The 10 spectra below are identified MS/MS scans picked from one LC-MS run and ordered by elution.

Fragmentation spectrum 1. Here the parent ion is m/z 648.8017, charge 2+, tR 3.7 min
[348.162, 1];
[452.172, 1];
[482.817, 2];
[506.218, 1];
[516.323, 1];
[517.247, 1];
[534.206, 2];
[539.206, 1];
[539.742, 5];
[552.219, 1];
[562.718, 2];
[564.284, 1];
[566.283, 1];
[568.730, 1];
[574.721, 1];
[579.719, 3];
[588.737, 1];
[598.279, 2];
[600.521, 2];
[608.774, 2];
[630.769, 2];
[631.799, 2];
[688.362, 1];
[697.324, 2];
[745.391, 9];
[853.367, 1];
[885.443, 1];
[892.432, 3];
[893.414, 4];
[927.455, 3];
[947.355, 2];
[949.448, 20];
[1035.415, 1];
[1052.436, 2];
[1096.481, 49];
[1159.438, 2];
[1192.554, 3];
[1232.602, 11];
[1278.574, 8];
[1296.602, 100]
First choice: TVM(ox)GM(ox)GTSGGAAPK 90%
Precursor neutral mass: 1295.589 Da
Peak assignments: 348.162 is b3, 534.206 is b5-H2O, 539.742 is y12-H2O 2+, 552.219 is b5, 566.283 is y13-CH4SO 2+, 598.279 is y13 2+, 688.362 is y8, 745.391 is y9, 885.443 is y11-CH4SO, 892.432 is y10, 949.448 is y11, 1035.415 is b12-H2O, 1096.481 is y12, 1296.602 is precursor

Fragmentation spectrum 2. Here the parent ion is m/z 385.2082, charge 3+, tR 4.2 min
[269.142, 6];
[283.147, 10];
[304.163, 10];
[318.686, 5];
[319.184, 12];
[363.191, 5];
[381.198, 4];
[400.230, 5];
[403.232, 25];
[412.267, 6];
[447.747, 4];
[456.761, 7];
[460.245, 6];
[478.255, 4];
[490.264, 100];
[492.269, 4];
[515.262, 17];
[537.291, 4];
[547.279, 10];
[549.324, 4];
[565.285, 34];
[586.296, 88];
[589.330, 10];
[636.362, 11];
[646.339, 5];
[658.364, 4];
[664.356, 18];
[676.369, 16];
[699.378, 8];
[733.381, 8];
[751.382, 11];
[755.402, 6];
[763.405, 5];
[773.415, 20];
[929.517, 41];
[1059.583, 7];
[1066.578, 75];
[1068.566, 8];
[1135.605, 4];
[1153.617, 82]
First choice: SHRPSVSVER 99%
Precursor neutral mass: 1152.603 Da
Peak assignments: 283.147 is b5 2+, 304.163 is y2, 363.191 is b3-H2O, 381.198 is b3, 403.232 is y3, 460.245 is b4-H2O, 478.255 is b4, 490.264 is y4, 537.291 is a5, 547.279 is b5-H2O, 565.285 is b5, 589.330 is y5, 636.362 is a6, 646.339 is b6-H2O, 658.364 is y6-H2O, 664.356 is b6, 676.369 is y6, 733.381 is b7-H2O, 751.382 is b7, 755.402 is y7-H2O, 773.415 is y7, 929.517 is y8, 1066.578 is y9, 1153.617 is precursor

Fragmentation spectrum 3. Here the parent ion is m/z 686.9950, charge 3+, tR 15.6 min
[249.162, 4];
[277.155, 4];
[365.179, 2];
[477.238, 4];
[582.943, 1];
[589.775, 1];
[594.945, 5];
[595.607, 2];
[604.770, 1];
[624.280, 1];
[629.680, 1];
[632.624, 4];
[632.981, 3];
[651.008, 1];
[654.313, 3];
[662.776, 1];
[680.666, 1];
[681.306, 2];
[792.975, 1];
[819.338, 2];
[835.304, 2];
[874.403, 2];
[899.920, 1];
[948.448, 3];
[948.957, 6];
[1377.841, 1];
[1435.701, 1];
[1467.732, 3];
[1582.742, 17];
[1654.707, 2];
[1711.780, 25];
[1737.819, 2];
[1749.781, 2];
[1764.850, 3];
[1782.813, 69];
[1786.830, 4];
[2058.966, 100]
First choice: YLAEFQVDDERKESSDK 90%
Precursor neutral mass: 2057.963 Da
Peak assignments: 249.162 is a2, 277.155 is b2, 477.238 is b4, 594.945 is y15 3+, 604.770 is y10 2+, 654.313 is y11 2+, 681.306 is precursor-NH3 3+, 948.448 is y16 2+, 948.957 is y16 2+ isotope, 1582.742 is y13, 1711.780 is y14, 1782.813 is y15, 2058.966 is precursor

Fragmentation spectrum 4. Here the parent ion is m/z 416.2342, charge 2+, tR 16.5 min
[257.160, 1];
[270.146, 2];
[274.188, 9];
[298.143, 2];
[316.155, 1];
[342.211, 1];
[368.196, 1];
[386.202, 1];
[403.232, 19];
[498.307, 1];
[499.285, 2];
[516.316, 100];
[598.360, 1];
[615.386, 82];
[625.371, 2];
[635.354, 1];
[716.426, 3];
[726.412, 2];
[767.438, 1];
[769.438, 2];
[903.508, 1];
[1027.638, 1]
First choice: DTVLEVR 99%
Source protein: H(+)-transporting two-sector ATPase (AM587_10013361, W2I7V0); Precursor neutral mass: 830.454 Da
Peak assignments: 257.160 is y2-NH3, 274.188 is y2, 298.143 is b3-H2O, 316.155 is b3, 386.202 is y3-NH3, 403.232 is y3, 498.307 is y4-H2O, 499.285 is y4-NH3, 516.316 is y4, 598.360 is y5-NH3, 615.386 is y5, 716.426 is y6

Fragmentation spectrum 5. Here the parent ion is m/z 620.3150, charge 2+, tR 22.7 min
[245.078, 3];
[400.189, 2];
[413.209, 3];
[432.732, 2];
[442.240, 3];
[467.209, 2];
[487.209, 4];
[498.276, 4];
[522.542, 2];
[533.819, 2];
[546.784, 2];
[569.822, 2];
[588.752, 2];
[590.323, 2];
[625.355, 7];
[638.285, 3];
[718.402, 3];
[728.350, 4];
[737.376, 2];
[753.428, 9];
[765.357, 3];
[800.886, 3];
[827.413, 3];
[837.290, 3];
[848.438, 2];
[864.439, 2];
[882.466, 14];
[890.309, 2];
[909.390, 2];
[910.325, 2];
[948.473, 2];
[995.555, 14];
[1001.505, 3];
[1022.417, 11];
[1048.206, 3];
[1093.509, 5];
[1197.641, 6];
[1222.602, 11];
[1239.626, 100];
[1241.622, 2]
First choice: DELEQLVEHK 99%
Precursor neutral mass: 1238.615 Da
Peak assignments: 245.078 is b2, 413.209 is y3, 432.732 is y7-H2O 2+, 487.209 is b4, 498.276 is y8 2+, 625.355 is y5, 728.350 is b6, 753.428 is y6, 827.413 is b7, 882.466 is y7, 995.555 is y8, 1093.509 is b9, 1239.626 is precursor

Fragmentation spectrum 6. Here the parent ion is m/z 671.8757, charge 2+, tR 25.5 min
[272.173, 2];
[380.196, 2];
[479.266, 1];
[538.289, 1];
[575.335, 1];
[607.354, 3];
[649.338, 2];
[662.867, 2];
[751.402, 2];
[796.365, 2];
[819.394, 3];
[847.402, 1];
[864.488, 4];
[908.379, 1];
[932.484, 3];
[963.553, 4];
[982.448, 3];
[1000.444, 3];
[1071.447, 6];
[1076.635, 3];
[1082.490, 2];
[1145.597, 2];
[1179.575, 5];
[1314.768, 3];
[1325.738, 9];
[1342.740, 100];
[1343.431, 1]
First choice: EHLVLVNDIYK 90%
Precursor neutral mass: 1341.737 Da
Peak assignments: 380.196 is b3, 479.266 is b4, 538.289 is y4, 607.354 is y10 2+, 662.867 is precursor-H2O 2+, 751.402 is y6, 864.488 is y7, 963.553 is y8, 1076.635 is y9, 1342.740 is precursor

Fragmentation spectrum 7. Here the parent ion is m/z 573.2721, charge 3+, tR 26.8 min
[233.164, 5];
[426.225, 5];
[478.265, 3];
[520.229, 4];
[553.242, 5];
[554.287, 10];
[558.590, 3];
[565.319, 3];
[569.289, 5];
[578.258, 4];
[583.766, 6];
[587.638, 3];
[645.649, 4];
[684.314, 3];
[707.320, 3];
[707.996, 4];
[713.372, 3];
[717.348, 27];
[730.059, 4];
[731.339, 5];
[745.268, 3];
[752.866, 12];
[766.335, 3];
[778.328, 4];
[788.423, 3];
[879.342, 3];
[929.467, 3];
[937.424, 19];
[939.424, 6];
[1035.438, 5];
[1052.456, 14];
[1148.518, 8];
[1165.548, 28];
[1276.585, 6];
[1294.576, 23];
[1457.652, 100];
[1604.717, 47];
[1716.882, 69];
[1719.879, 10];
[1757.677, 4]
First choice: IFYELDGYYQNHR 99%
Precursor neutral mass: 1716.794 Da
Peak assignments: 233.164 is a2, 426.225 is y3, 554.287 is y4, 717.348 is y5, 937.424 is y7, 1035.438 is y8-NH3, 1052.456 is y8, 1148.518 is y9-NH3, 1165.548 is y9, 1276.585 is y10-H2O, 1294.576 is y10, 1457.652 is y11, 1604.717 is y12

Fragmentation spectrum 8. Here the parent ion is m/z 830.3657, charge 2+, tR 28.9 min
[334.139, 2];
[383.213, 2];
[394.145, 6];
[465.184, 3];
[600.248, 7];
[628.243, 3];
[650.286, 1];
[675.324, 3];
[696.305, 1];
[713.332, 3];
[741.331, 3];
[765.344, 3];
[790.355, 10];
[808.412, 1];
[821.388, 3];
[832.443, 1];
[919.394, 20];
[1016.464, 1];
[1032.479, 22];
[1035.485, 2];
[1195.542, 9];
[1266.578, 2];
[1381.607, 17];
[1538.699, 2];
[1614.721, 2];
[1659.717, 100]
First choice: MFDAYLEDYEHAR 99%
Precursor neutral mass: 1658.717 Da
Peak assignments: 334.139 is int(FDA), 383.213 is y3, 394.145 is b3, 465.184 is b4, 600.248 is a5, 628.243 is b5, 675.324 is y5, 713.332 is a6, 741.331 is b6, 790.355 is y6, 919.394 is y7, 1032.479 is y8, 1195.542 is y9, 1266.578 is y10, 1381.607 is y11, 1659.717 is precursor

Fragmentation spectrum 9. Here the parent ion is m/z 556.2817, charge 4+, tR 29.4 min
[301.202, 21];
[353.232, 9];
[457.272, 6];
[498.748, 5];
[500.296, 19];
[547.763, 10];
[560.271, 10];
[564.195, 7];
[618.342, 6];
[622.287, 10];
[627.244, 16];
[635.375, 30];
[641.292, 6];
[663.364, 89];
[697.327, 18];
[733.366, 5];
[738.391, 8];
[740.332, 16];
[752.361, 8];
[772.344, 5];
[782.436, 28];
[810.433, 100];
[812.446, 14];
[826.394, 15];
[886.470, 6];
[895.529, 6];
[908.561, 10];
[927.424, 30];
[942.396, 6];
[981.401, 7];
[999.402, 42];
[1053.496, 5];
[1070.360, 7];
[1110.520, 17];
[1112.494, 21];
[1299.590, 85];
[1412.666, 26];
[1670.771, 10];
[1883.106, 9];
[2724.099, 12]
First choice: RPVFYFIGDSITEHGSDPGK 90%
Precursor neutral mass: 2221.098 Da
Peak assignments: 353.232 is b3, 500.296 is b4, 560.271 is y6, 641.292 is y13-H2O 2+, 663.364 is b5, 697.327 is y7, 782.436 is a6, 810.433 is b6, 927.424 is y9, 1110.520 is y11-NH3, 1299.590 is y13, 1412.666 is y14

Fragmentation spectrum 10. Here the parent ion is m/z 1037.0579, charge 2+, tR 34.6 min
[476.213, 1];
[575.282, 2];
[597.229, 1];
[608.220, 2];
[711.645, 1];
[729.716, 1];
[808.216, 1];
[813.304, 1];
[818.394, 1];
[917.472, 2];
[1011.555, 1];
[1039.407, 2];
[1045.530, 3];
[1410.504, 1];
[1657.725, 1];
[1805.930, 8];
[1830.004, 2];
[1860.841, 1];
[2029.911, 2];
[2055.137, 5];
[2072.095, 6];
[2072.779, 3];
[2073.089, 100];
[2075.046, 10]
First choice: SPYQVNLLIGAVDTTPEQK 90%
Precursor neutral mass: 2072.101 Da
Peak assignments: 476.213 is b4, 575.282 is b5, 818.394 is y7, 917.472 is y8, 1011.555 is b9-NH3, 1045.530 is y10, 2073.089 is precursor

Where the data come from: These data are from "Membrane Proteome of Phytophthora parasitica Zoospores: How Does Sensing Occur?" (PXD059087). The sample under study is from Phytophthora nicotianae. Sample conditions: material: zoospore flagella membrane fraction; time: zoospore stage; medium: V8 liquid medium, then 2% water agar for 7 days, zoospores released in water; extract: membrane-enriched (Mem-PER), SDS-PAGE gel band in-gel tryptic digest. Digestion of the proteins employed trypsin. The instrument in this experiment was timsTOF Pro.